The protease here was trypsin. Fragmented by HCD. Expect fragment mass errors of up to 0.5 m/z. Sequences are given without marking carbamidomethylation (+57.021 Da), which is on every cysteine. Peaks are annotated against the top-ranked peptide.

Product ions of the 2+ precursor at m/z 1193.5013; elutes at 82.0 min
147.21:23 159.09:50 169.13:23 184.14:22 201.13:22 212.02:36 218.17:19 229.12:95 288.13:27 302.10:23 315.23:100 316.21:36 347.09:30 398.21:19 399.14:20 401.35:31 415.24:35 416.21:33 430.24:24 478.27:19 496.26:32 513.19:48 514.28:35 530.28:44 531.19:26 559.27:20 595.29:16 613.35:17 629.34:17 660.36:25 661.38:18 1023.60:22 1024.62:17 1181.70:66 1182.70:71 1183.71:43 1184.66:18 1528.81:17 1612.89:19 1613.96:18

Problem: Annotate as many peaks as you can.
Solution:
y1	147.21
y2	218.17
y3	315.23
y4	430.24
y5	559.27
y6	660.36
y9	1023.60
y11	1181.70
b2	229.12
b3	415.24
b4	530.28
b5	629.34
b2-NH3	212.02
b3-NH3	398.21
b4-NH3	513.19
a2 or y2-NH3	201.13
imm. W	159.09
y9 M+1	1024.62

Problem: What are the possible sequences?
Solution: NNWDVCADMVGTFTDTEDPAK
Assignment confidence: very high
Lower-ranked matches: nothing close

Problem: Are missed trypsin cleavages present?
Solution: Zero.

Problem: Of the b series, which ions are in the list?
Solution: b2, b3, b4 and b5.